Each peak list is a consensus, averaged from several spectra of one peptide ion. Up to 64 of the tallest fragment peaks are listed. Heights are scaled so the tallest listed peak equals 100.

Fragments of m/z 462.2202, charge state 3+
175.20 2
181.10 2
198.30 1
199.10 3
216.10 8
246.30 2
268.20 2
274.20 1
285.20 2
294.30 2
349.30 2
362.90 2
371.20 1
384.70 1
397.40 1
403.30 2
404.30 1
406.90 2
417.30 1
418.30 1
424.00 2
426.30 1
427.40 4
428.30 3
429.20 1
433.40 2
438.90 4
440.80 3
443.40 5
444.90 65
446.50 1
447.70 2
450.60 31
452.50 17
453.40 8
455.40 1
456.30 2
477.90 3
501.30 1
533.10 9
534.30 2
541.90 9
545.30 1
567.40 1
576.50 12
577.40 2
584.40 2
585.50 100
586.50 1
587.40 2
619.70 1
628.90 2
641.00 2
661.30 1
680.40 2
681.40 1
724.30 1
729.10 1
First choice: SQSQVMHHICSK
How sure: 99%
Cleavages seen: 4 of 11; Protein match: Afamin (Afm, P36953); Species: Rattus norvegicus
Peak identities:
175.20 2 unknown
181.10 2 unknown
198.30 1 unknown
199.10 3 b2-NH3
216.10 8 unknown
246.30 2 unknown
268.20 2 unknown
274.20 1 unknown
285.20 2 unknown
294.30 2 unknown
349.30 2 unknown
362.90 2 unknown
371.20 1 unknown
384.70 1 unknown
397.40 1 unknown
403.30 2 unknown
404.30 1 unknown
406.90 2 unknown
417.30 1 unknown
418.30 1 unknown
424.00 2 unknown
426.30 1 unknown
427.40 4 unknown
428.30 3 unknown
429.20 1 unknown
433.40 2 unknown
438.90 4 unknown
440.80 3 unknown
443.40 5 unknown
444.90 65 unknown
446.50 1 unknown
447.70 2 unknown
450.60 31 y4
452.50 17 unknown
453.40 8 unknown
455.40 1 unknown
456.30 2 precursor-H2O^3
477.90 3 y8^2
501.30 1 unknown
533.10 9 y9-H2O^2 or y9-NH3^2
534.30 2 unknown
541.90 9 y9^2
545.30 1 unknown
567.40 1 unknown
576.50 12 b10^2 or y10-H2O^2
577.40 2 unknown
584.40 2 unknown
585.50 100 y10^2
586.50 1 unknown
587.40 2 unknown
619.70 1 unknown
628.90 2 unknown
641.00 2 unknown
661.30 1 unknown
680.40 2 unknown
681.40 1 unknown
724.30 1 unknown
729.10 1 unknown

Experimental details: Taxon: Rattus norvegicus. Fragmentation mode: CID. Fragment tolerance: 0.5 m/z.